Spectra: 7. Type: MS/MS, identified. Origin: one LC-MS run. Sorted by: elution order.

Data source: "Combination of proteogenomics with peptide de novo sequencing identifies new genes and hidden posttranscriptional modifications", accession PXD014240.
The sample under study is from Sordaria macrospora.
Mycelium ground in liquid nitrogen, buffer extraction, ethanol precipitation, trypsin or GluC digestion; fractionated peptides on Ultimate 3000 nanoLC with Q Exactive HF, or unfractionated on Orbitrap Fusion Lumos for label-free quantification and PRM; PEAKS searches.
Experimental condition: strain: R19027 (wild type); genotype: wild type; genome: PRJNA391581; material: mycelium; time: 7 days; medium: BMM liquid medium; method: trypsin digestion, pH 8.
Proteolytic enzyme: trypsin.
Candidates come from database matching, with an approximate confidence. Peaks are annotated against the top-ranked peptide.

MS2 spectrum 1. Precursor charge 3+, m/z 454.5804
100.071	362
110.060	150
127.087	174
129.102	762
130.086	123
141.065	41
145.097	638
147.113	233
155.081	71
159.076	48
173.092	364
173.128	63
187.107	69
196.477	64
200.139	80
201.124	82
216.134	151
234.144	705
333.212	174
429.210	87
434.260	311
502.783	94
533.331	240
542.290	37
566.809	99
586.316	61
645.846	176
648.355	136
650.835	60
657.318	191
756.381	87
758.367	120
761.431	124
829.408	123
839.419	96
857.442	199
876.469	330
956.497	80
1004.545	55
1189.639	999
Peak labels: [(147.113, "y1 +K"), (234.144, "y2 +S"), (333.212, "y3 +V"), (434.260, "y4 +T"), (533.331, "y5 +V"), (648.355, "y6 +D"), (761.431, "y7 +L"), (876.469, "y8 +D"), (1004.545, "y9 +K"), (502.783, "y9^2+"), (566.809, "y11^2+ +GA"), (1189.639, "y12 +G"), (645.846, "y13^2+ +T"), (173.092, "b2 +AT"), (829.408, "b9"), (129.102, "y1-H2O"), (130.086, "y1-NH3"), (216.134, "y2-H2O"), (586.316, "y12-H2O^2+"), (155.081, "b2-H2O"), (145.097, "a2"), (141.065, "int. TG-H2O"), (159.076, "int. TG"), (173.128, "int. VT-CO"), (187.107, "int. VS"), (200.139, "int. AK"), (201.124, "int. VT")]
Match: ATGGAKDLDVTVSK (high, 99%)

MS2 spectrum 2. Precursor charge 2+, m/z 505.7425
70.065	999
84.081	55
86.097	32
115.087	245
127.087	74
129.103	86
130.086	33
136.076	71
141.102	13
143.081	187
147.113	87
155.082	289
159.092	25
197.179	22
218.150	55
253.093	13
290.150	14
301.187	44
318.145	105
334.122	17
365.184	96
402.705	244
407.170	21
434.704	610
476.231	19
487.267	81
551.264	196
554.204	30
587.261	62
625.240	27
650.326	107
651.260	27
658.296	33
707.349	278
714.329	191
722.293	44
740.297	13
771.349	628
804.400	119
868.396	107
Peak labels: [(147.113, "y1 +K"), (218.150, "y2 +A"), (365.184, "y3 +M(+15.99)"), (551.264, "y4 +W"), (714.329, "y5 +Y"), (771.349, "y6 +G"), (868.396, "y7 +P"), (434.704, "y7^2+"), (143.081, "b2 +AA"), (129.103, "y1-H2O"), (130.086, "y1-NH3"), (301.187, "y3-CH4SO"), (487.267, "y4-CH4SO"), (650.326, "y5-CH4SO"), (707.349, "y6-CH4SO"), (804.400, "y7-CH4SO"), (402.705, "y7-CH4SO^2+"), (115.087, "a2"), (127.087, "int. PG-CO"), (155.082, "int. PG"), (318.145, "int. PGY"), (334.122, "int. WM(+15.99)"), (407.170, "int. GYW"), (554.204, "int. GYWM(+15.99)"), (651.260, "int. PGYWM(+15.99)"), (722.293, "int. PGYWM(+15.99)A"), (70.065, "immonium P"), (84.081, "immonium K-NH3"), (136.076, "immonium Y"), (159.092, "immonium W")]
Match: AAPGYWM(+15.99)AK (high, 99%)

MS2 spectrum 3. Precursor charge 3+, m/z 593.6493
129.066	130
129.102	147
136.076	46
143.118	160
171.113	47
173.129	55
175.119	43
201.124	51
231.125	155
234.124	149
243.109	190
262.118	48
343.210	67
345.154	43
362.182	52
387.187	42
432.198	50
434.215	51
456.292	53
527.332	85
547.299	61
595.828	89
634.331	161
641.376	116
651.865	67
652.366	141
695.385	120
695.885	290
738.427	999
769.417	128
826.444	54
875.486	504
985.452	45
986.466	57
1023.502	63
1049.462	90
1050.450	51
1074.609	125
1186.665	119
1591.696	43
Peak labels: [(175.119, "y1 +R"), (343.210, "y3 +AP"), (456.292, "y4 +L"), (527.332, "y5 +A"), (641.376, "y6 +N"), (738.427, "y7 +P"), (875.486, "y8 +H"), (1074.609, "y10 +AK"), (651.865, "y12^2+ +LD"), (695.385, "y13^2+ +S"), (129.066, "b2 +GA"), (243.109, "b3 +N"), (1023.502, "b10-H2O"), (173.129, "int. SL-CO"), (201.124, "int. SL"), (234.124, "int. NF-CO"), (262.118, "int. NF"), (387.187, "int. SLDA")]
Match: GANFSLDAKHPNALAPR (high, 99%)

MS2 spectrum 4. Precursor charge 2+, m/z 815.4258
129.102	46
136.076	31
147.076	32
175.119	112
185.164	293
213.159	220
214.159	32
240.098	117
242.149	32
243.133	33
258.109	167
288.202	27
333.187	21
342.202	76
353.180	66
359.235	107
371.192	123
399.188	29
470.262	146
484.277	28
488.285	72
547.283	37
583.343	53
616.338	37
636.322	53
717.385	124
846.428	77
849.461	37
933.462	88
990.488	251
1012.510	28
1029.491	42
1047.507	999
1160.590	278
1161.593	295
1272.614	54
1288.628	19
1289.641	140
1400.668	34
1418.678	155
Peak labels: [(175.119, "y1 +R"), (288.202, "y2 +I"), (359.235, "y3 +A"), (488.285, "y4 +E"), (616.338, "y5 +Q"), (717.385, "y6 +T"), (846.428, "y7 +E"), (933.462, "y8 +S"), (990.488, "y9 +G"), (1047.507, "y10 +G"), (1160.590, "y11 +L"), (1288.628, "y12 +Q"), (213.159, "b2 +VI"), (342.202, "b3 +E"), (470.262, "b4 +Q"), (583.343, "b5 +L"), (1029.491, "y10-H2O"), (636.322, "y12-NH3^2+"), (1400.668, "y13-NH3"), (185.164, "a2"), (240.098, "int. EQ-H2O"), (242.149, "int. QL"), (243.133, "int. IE"), (258.109, "int. EQ"), (353.180, "int. IEQ-H2O"), (371.192, "int. IEQ"), (484.277, "int. IEQL"), (1161.593, "y11 13C")]
Match: VIEQLGGSETQEAIR (high, 99%)

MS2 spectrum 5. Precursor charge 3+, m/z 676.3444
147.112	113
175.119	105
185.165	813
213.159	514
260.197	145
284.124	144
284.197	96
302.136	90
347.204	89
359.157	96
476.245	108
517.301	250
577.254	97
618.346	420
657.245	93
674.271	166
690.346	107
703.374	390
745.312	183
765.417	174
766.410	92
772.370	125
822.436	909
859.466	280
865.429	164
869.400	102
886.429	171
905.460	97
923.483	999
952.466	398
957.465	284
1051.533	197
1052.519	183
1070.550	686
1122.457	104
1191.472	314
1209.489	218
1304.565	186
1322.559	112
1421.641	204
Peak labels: [(147.112, "y1 +K"), (260.197, "y2 +I"), (517.301, "y5 +GAE"), (618.346, "y6 +T"), (765.417, "y7 +F"), (822.436, "y8 +G"), (923.483, "y9 +T"), (1070.550, "y10 +F"), (213.159, "b2 +LV"), (284.197, "b3 +A"), (886.429, "b9"), (957.465, "b10 +A"), (869.400, "b9-NH3"), (185.165, "a2"), (359.157, "int. TGAE")]
Match: LVATSDANNAFTGFTGAEIK (high, 99%)
Further peaks fit a co-eluting peptide: GVHDGHEENFSIVFGAM(+15.99)GVNLETAR [z=4] - y1 175.119, y3 347.204, y4 476.245, y6 703.374, y8 859.466, b10 1122.457, b11 1209.489, b13 1421.641

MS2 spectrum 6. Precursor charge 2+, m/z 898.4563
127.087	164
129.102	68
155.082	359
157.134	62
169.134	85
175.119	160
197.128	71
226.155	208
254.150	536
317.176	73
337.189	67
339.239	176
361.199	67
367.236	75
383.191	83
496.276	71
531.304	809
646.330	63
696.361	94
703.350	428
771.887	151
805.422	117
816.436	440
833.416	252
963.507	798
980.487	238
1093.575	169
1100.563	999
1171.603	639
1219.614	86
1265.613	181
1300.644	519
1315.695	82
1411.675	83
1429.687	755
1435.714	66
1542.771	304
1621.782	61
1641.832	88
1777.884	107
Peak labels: [(175.119, "y1 +R"), (361.199, "y2 +W"), (531.304, "y4 +GL"), (646.330, "y5 +D"), (703.350, "y6 +G"), (816.436, "y7 +L"), (963.507, "y8 +F"), (1100.563, "y9 +H"), (1171.603, "y10 +A"), (1300.644, "y11 +E"), (1429.687, "y12 +E"), (1542.771, "y13 +I"), (771.887, "y13^2+"), (1641.832, "y14 +V"), (155.082, "b2 +GP"), (254.150, "b3 +V"), (367.236, "b4 +I"), (496.276, "b5 +E"), (696.361, "b7 +EA"), (833.416, "b8 +H"), (980.487, "b9 +F"), (1093.575, "b10 +L"), (1265.613, "b12 +GD"), (1435.714, "b14 +GL"), (1411.675, "y12-H2O"), (127.087, "a2"), (226.155, "a3"), (339.239, "a4"), (805.422, "a8"), (169.134, "int. PV-CO"), (197.128, "int. PV")]
Match: GPVIEEAHFLGDGLWR (high, 99%)

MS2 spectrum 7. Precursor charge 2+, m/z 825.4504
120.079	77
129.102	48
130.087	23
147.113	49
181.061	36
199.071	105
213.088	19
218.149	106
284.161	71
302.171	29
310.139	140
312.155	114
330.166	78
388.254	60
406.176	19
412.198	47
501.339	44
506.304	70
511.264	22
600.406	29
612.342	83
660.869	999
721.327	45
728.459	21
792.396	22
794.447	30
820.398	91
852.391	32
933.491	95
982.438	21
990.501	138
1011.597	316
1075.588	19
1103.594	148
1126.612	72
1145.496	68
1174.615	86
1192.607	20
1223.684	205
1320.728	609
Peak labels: [(147.113, "y1 +K"), (218.149, "y2 +A"), (388.254, "y4 +GI"), (501.339, "y5 +L"), (600.406, "y6 +V"), (728.459, "y7 +Q"), (1011.597, "y9 +PW"), (506.304, "y9^2+"), (1126.612, "y10 +D"), (1223.684, "y11 +P"), (612.342, "y11^2+"), (1320.728, "y12 +P"), (660.869, "y12^2+"), (330.166, "b3 +(+42.01)-SSL"), (129.102, "y1-H2O"), (130.087, "y1-NH3"), (199.071, "b2-H2O"), (312.155, "b3-H2O"), (302.171, "a3"), (213.088, "int. PD"), (310.139, "int. PPD"), (412.198, "int. PWQ"), (511.264, "int. PWQV"), (721.327, "int. PPDPWQ")]
Match: (+42.01)-SSLPPDPWQVLGIAK (high, 99%)